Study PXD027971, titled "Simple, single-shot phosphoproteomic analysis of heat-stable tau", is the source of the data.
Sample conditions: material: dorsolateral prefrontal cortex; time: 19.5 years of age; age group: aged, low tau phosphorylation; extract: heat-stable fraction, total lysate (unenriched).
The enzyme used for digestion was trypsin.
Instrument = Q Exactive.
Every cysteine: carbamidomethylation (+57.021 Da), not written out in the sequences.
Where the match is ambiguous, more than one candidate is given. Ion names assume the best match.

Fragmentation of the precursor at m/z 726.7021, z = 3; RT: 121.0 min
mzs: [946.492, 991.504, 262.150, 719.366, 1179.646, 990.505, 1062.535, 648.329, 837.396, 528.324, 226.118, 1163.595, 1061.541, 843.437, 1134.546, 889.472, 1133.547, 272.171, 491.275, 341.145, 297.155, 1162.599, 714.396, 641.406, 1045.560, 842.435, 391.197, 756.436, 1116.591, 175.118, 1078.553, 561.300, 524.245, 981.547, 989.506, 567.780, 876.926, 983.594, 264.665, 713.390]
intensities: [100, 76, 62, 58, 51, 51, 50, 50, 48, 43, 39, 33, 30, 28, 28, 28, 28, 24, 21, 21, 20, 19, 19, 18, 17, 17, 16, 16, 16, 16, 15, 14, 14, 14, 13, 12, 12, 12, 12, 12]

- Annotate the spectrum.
  175.118 y1+, 262.150 y2+, 561.300 y5+, 648.329 y6+, 719.366 y7+, 889.472 y9+, 946.492 y10+, 1045.560 y11+, 1116.591 y12+, 837.396 b7+, 1133.547 b10+, 297.155 internal-PQA, 341.145 internal-DPQ, 1134.546 b10+ 13C

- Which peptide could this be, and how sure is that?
  KTVTYEDPQAVGGLASALDSR (90%)